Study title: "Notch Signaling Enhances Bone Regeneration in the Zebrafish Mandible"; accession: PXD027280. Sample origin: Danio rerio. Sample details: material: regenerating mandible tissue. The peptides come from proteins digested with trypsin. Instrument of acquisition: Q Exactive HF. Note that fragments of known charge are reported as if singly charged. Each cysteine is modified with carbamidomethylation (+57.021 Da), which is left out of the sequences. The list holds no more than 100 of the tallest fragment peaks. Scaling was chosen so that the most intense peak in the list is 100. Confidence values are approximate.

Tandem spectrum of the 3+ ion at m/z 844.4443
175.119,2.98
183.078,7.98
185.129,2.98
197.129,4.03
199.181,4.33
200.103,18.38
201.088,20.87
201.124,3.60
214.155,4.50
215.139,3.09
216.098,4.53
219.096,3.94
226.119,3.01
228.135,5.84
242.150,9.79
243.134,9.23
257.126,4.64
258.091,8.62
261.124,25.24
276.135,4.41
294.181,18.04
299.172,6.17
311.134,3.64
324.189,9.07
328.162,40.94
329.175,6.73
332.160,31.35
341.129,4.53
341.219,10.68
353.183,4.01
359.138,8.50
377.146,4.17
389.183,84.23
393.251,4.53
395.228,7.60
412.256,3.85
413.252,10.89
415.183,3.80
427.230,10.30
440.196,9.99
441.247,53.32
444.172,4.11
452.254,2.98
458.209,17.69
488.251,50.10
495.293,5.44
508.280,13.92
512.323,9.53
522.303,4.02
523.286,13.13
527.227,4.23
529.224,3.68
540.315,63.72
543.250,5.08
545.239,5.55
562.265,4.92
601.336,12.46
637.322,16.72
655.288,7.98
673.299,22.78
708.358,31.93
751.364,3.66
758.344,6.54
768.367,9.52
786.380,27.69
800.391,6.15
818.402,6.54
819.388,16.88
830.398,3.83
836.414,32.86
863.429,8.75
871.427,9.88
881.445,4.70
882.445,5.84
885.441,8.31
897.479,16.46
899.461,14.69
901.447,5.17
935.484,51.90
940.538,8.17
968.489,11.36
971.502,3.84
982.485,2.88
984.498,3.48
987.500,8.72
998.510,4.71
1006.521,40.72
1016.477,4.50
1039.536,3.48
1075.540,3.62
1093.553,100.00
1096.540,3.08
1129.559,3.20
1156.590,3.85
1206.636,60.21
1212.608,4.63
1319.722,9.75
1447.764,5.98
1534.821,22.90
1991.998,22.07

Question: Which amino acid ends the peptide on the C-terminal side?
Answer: The residue is lysine (K).

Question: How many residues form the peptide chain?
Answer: A total of 23 residues.

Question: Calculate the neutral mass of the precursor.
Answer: Computed: 2530.311 Da. Method: (m/z − 1.00728) × 3.

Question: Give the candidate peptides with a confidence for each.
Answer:
1. AQQIVPCTVSQLLSAVQAEDVFK, near certain

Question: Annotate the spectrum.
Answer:
183.08: b2-NH3
197.13: y3^2+
200.10: b2
201.09: internal-AE
201.12: internal-TV
214.16: internal-QI-CO
216.10: internal-SQ
228.14: internal-VQ
242.15: internal-QI
257.13: internal-QQ
258.09: internal-PC
294.18: y2
299.17: internal-AVQ
311.13: b3-NH3
328.16: b3
341.13: internal-PCT-H2O
341.22: internal-QIV
359.14: internal-PCT
393.25: y3
413.25: a4
415.18: internal-AEDV
441.25: b4
444.17: internal-QAED
458.21: internal-VPCT
508.28: y4
512.32: a5
522.30: b5-H2O
523.29: b5-NH3
540.32: b5
545.24: internal-PCTVS
637.32: y5
673.30: internal-PCTVSQ
708.36: y6
818.40: y7-H2O
819.39: y7-NH3
836.41: y7
935.48: y8
987.50: y18-H2O^2+
1006.52: y9
1075.54: y10-H2O
1093.55: y10
1206.64: y11
1212.61: b11
1319.72: y12
1534.82: y14
1992.00: y18

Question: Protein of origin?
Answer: Replication factor A protein 2 (rpa2, Q504I6), residues 39 to 61.